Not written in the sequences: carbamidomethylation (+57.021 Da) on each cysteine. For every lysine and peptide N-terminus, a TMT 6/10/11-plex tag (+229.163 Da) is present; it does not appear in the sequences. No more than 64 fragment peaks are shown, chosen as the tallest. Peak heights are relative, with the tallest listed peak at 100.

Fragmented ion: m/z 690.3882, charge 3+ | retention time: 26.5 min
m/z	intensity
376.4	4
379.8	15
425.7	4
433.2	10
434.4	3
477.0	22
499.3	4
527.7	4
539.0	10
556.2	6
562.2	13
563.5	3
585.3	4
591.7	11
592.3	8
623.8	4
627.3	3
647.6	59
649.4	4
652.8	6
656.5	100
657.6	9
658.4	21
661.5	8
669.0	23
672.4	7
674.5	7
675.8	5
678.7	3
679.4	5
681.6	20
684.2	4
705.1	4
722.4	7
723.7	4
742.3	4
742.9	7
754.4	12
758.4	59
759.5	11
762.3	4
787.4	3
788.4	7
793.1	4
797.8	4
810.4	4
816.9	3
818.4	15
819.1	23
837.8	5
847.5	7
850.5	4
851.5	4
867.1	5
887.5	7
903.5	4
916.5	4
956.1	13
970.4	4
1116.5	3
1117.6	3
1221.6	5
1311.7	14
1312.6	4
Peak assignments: 433.2 is y2, 562.2 is y3, 661.5 is y4, 758.4 is y5, 379.8 is y5^2, 887.5 is y6, 674.5 is y11^2, 787.4 is y13^2, 722.4 is b4, 850.5 is b5, 556.2 is b8^2, 591.7 is b9^2, 1311.7 is b10, 656.5 is b10^2, 754.4 is b12^2, 819.1 is b13^2, 647.6 is b10-H2O^2, 434.4 is y2 iso1, 759.5 is y5 iso1, 1312.6 is b10 iso1
Proposed peptides:
1. EHLIQFGGAEPVEGK, firm
Chemical formula: C88[13C]8H151N21[15N]2O27
Theoretical neutral mass: 2068.1359 Da
Mass error: +3.3 ppm
Matched intensity: 56%
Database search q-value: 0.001
From protein: Glucokinase (glk, P0A6V9)
Protein's organism: Escherichia coli
Precursor neutral mass: 2068.143 Da
Residues the ladder does not order: E1-H2, F6-G8, G14-K15

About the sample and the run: This sample is of Escherichia coli origin. The sample: strain: DH5-alpha; material: cell lysate digest; medium: LB broth. Digestion enzyme: trypsin. Instrument and fragmentation method: Orbitrap Fusion, CID. The fragment scans are low resolution (about ±0.5 m/z).